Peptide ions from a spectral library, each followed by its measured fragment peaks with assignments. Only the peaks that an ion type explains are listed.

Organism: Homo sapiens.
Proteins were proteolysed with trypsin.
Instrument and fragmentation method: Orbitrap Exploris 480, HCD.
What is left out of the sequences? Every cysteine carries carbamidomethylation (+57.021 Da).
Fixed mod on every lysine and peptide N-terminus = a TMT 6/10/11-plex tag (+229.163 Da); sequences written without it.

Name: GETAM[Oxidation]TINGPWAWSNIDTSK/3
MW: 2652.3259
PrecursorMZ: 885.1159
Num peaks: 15
159.092 28 imm(W)
230.170 100 cleaved tag
376.275 53 y1
463.311 33 y2
564.354 40 y3
588.317 22 b4
679.382 35 y4
735.355 19 b5
836.405 19 b6
906.503 13 y6
949.496 18 b7
976.514 11 y7-NH3
993.542 17 y7
999.535 15 b8-CH4SO
1120.555 17 b9
Chance of being right: 99%

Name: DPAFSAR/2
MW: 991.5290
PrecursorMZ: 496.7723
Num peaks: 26
112.087 7 imm(R-NH3)
120.081 18 imm(F)
141.102 3 int PA-CO
158.092 11 y1-NH3
159.076 5 int SA
169.097 6 int PA
175.119 31 y1
229.129 8 y2-NH3
230.170 30 cleaved tag
316.164 10 y3-NH3
333.187 4 y3
345.197 41 b1
442.252 5 b2
463.231 2 y4-NH3
480.254 3 y4
485.294 6 a3
487.762 4 precursor-H2O(2+)
513.288 23 b3
630.336 5 y6-H2O
631.321 8 y6-NH3
648.346 100 y6
660.357 16 b4
719.388 4 a5
729.373 6 b5-H2O
747.384 10 b5
818.421 4 b6
Chance of being right: 98%

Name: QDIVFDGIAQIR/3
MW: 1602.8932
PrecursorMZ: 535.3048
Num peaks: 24
120.081 80 imm(F)
158.093 5 y1-NH3
175.119 15 y1
200.103 8 int AQ
230.170 13 cleaved tag
235.109 4 int FD-CO
263.101 8 int FD
271.177 5 y2-NH3
288.203 5 y2
320.125 6 int FDG
330.238 4 a1
358.229 9 b1
473.255 100 b2
487.299 35 y4
558.344 10 a3
586.339 69 b3
600.381 4 y5
657.406 48 y6
685.408 35 b4
754.419 3 y7-H2O
772.431 21 y7
901.496 4 y8-H2O
919.495 15 y8
1004.525 7 b7
Chance of being right: 99%

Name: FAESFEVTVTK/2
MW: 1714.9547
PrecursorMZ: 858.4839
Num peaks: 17
120.081 25 imm(F)
230.170 100 cleaved tag
349.245 8 a1
376.276 38 y1
377.236 15 b1
448.276 16 b2
477.325 19 y2
577.318 20 b3
664.352 13 b4
677.445 8 y4
776.504 10 y5
811.408 11 b5
849.480 7 precursor-H2O(2+)
849.959 9 precursor-NH3(2+)
912.470 9 a6
940.455 18 b6
1039.515 9 b7
Chance of being right: 99%

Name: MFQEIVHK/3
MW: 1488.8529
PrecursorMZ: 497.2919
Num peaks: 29
110.071 38 imm(H)
120.081 9 imm(F)
209.140 1 int VH-CO
230.170 36 cleaved tag
237.135 3 int VH
257.171 44 y2(2+)
276.135 2 int FQ
306.705 4 y3(2+)
333.217 4 a1
361.211 20 b1
376.275 66 y1
405.176 2 int FQE
480.283 5 a2
491.285 1 precursor-H2O(3+)
495.324 2 y2-H2O
508.278 33 b2
513.334 69 y2
565.337 2 y7(2+)
608.339 9 a3
612.403 25 y3
636.337 43 b3
725.491 4 y4
737.384 22 a4
748.354 3 b4-NH3
765.379 100 b4
850.473 6 a5
854.526 2 y5
878.464 23 b5
977.525 7 b6
Chance of being right: 99%